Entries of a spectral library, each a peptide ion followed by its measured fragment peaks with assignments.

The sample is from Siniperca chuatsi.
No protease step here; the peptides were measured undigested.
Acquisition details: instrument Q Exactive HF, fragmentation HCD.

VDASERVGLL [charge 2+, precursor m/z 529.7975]
102.0553  36 = imm. E
110.0715  53
120.0810  98
121.0648  32
127.0326  54
129.1024  222
132.0770  167
132.1020  195 = y1
136.0759  57
143.1181  58
159.0764  64
159.0917  30
169.0972  126
173.1283  61
187.0715  65
187.1078  176 = a2
200.0489  284
202.0645  1000
203.1390  78
209.0556  51
215.1026  284 = b2
226.0821  122
243.1089  196
310.1802  42
328.1919  72
342.1767  60
386.2413  30
467.2484  33
511.2369  417
557.3832  35 = y5
685.3921  32
686.4184  68 = y6
717.4189  63
773.4507  142 = y7
814.4097  45 = b8
816.4905  49
844.4891  291 = y8
855.4672  30
927.4907  32 = b9
959.5170  214 = y9
How sure: 99%